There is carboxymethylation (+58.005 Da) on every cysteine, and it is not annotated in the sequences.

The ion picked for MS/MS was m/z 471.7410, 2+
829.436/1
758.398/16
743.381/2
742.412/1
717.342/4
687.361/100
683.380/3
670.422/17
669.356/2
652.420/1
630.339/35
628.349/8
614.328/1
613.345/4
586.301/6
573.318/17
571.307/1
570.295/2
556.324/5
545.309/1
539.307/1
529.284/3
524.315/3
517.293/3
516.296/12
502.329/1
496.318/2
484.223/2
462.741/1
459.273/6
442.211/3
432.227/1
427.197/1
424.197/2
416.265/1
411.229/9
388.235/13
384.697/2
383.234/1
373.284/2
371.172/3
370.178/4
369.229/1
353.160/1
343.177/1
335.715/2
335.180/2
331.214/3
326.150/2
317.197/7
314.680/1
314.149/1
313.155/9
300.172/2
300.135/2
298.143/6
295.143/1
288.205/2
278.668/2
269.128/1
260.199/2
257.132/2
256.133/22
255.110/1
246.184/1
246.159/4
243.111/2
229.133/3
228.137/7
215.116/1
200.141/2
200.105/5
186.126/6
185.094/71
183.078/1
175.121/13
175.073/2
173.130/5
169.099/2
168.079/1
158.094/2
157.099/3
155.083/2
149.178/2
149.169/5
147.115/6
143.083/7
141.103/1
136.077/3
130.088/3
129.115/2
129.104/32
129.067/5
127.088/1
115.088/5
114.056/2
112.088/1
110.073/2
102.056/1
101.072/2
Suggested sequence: [Acetyl]-AAAGGGGAAAAR (99%)
Modifications: acetylation on the N-terminus | Molecular formula: C37H63N15O14 | Theoretical neutral mass: 941.4679 Da | Precursor mass error: -0.5 ppm | Bond coverage: 11 of 11 | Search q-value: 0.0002 | Source protein: Ras-related protein Rab-21 (TMEM19, A0A287A4W6) | Position in protein: 2-13 | Precursor neutral mass: 941.467 Da | Order taken from the database: none
Peaks accounted for: int(AG-CO) = 101.072; imm R-NH3 = 112.088; b1 = 114.056; int(AA-CO) = 115.088; int(AG) = 129.067; imm R = 129.115; int(AA) = 143.083; a2 = 157.099; y1-NH3 = 158.094; y1 = 175.121; b2 = 185.094; int(AAG) = 200.105; a3 = 228.137; y2-NH3 = 229.133; int(AGGG) = 243.111; y2 = 246.159; b3 = 256.133; b4-H2O = 295.143; y3-NH3 = 300.172; b4 = 313.155; y3 = 317.197; b5 = 370.178; y4 = 388.235; b6 = 427.197; y5 = 459.273; parent-H2O++ = 462.741; b7 = 484.223; y6 = 516.296; y7 = 573.318; y8 = 630.339; y9 = 687.361; y10 = 758.398; y11 = 829.436

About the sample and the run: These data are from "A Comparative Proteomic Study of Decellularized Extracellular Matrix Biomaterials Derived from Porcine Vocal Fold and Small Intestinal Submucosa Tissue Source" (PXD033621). Origin (species): Sus scrofa. Experimental condition: material: small intestinal submucosa; treatment: decellularized (commercial). Digest: trypsin. Instrument: Orbitrap Fusion.